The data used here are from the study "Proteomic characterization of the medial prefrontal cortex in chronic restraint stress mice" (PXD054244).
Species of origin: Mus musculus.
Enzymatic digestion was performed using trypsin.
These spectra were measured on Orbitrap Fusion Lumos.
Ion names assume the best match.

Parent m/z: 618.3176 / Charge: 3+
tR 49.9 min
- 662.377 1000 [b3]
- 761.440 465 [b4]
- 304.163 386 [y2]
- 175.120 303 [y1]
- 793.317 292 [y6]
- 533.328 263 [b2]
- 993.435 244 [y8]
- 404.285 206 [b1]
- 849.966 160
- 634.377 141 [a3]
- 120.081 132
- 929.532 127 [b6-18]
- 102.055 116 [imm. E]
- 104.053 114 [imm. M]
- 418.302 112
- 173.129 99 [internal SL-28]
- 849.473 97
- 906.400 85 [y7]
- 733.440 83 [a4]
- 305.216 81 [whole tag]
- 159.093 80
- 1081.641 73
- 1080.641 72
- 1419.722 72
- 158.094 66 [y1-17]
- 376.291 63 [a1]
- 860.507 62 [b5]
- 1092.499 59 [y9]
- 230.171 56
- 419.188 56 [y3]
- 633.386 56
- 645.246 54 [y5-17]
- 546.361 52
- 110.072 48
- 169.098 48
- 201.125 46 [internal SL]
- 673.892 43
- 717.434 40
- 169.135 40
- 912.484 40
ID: (tmtpro)-VEEVVSLMNEDER
ID confidence: 99%
Modifications: a TMTpro tag on the N-terminus
Molecular formula: C71[13C]7H130N18[15N]2O29S
Monoisotopic mass: 1851.9209 Da
Precursor error: +5.4 ppm
Explained intensity: 78%
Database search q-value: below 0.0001
Source protein: Inhibitor of nuclear factor kappa-B kinase subunit beta (Ikbkb, O88351)
Location: 629-641
Precursor neutral mass: 1851.931 Da
Residues the ladder does not order: M8-E10